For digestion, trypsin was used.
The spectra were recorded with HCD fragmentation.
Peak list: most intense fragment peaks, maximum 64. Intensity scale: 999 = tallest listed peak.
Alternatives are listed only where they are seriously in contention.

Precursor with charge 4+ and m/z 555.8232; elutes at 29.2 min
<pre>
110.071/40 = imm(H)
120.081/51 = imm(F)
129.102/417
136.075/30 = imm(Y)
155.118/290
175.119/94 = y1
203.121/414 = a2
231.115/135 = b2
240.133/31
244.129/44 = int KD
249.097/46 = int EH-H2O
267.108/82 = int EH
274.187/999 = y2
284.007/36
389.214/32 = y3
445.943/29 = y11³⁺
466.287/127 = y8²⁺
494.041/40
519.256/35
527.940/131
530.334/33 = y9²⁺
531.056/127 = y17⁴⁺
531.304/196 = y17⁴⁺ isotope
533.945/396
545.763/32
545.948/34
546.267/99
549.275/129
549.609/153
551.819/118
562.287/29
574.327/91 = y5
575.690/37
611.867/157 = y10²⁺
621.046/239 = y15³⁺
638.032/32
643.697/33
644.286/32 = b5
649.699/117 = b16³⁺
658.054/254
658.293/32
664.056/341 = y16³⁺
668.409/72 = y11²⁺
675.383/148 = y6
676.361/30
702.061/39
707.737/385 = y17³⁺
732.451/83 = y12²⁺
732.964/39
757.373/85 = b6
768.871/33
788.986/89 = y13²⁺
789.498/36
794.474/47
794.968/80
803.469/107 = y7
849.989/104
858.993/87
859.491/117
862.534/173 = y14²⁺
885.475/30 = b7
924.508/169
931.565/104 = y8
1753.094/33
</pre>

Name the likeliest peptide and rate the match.
VMEHFIKLYKKKTGKDVR (99%)